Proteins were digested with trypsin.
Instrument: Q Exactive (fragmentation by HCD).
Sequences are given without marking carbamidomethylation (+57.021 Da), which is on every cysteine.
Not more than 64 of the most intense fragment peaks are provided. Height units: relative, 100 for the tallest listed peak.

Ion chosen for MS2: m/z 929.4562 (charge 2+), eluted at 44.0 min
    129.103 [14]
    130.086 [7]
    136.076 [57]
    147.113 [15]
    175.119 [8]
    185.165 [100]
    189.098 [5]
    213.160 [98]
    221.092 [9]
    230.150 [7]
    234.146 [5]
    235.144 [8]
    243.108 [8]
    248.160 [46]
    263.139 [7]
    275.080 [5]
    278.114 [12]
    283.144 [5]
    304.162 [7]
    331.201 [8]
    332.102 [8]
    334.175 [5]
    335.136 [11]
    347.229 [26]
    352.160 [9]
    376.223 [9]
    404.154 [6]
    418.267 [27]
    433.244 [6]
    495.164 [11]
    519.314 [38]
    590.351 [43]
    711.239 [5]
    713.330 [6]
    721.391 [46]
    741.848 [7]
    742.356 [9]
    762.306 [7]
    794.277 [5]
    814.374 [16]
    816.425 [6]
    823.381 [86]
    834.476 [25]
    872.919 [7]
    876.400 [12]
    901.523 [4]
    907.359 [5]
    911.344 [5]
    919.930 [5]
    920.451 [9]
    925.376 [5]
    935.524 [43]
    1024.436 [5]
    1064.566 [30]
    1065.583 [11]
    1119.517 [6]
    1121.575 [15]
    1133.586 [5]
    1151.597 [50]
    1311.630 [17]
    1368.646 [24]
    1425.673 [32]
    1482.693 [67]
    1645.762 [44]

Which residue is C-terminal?
Lysine, i.e. K.

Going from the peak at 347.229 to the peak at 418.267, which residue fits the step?
Peak-to-peak difference 71.038; matches alanine (A), residue mass 71.037.

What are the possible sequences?
IVYGGGCSETLMATAVTK
Match probability: 0.99
Also possible: none close

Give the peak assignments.
mz,ion
185.17,a2
213.16,b2
823.38,y16(2+)
1482.69,y15
136.08,imm. Y
1151.60,y11
248.16,y2
721.39,y7
1645.76,y16
935.52,y9
590.35,y6
519.31,y5
1425.67,y14
1064.57,y10
418.27,y4
347.23,y3
834.48,y8
1368.65,y13
1311.63,y12
814.37,y16-18(2+)
147.11,y1
129.10,y1-18
278.11,internal YGG
335.14,internal YGGG
221.09,internal YG
742.36,y15(2+) isotope
920.45,p-18(2+)
376.22,b3
332.10,internal GGGC
235.14,internal VY-28
741.85,y15(2+)
230.15,y2-18
872.92,y17(2+)
263.14,internal VY
130.09,y1-17
433.24,b4
1119.52,b11-18
275.08,internal GGC
1024.44,b10
1133.59,y11-18

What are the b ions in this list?
b2, b3, b4 and b10.

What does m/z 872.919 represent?
m/z 872.919, ion y17(2+), the last 17 residues (VYGGGCSETLMATAVTK), charge 2+.